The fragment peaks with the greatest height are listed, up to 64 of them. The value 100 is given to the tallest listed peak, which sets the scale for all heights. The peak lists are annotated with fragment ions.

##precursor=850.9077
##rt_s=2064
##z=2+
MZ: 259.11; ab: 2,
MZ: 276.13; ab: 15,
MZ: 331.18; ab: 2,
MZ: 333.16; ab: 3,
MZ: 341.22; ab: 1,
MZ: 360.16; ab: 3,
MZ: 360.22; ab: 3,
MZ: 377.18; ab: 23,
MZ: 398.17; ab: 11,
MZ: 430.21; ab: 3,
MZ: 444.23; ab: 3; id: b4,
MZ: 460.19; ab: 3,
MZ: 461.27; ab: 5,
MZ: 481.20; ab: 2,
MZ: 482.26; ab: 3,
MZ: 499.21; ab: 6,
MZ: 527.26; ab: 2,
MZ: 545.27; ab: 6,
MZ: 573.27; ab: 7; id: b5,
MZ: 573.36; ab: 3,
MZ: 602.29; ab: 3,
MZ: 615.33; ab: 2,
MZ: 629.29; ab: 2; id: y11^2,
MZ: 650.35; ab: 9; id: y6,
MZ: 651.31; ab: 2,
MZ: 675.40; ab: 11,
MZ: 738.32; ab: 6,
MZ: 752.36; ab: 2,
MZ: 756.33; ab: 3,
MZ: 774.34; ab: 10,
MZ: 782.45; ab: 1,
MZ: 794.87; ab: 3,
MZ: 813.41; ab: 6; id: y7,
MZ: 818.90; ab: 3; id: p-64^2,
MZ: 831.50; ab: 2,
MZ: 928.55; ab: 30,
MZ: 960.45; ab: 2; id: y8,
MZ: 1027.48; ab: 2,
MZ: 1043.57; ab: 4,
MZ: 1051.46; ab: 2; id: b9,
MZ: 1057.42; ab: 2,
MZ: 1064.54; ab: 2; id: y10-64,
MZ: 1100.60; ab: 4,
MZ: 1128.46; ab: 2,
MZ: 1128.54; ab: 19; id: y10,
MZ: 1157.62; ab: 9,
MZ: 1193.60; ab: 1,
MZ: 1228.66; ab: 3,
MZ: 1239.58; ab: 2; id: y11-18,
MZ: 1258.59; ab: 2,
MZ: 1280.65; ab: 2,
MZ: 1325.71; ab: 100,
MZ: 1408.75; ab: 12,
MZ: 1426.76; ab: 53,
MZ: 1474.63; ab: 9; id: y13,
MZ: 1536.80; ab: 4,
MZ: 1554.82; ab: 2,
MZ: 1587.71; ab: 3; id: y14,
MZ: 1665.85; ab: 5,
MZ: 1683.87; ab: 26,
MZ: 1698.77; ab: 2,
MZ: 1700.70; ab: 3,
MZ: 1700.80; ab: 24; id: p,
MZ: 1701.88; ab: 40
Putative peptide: IIGC(+57.02)EPAM(+15.99)YPSFTAK, fairly confident, 90%
Chemical formula: C76H117N17O23S2; Explained intensity: 17%; Bond coverage: 7 of 14; Order not fixed by the main ion series: G3-C4, P6-A7, P10-K15
Another precursor seems to contribute: FQTPAGGDPGVTLTNVK (2+), giving 276.13: b2, 360.22: y3, 377.18: b3, 461.27: y4, 545.27: b5, 602.29: b6, 675.40: y6, 774.34: b8, 831.50: y8, 928.55: y9, 1027.48: b11, 1043.57: y10, 1100.60: y11, 1157.62: y12, 1228.66: y13, 1325.71: y14, 1426.76: y15, 1554.82: y16

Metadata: The sample was prepared from Caulobacter vibrioides NA1000. Sample conditions: strain: NA1000; material: whole cells. Proteolysis: trypsin. Spectrometer: timsTOF Pro.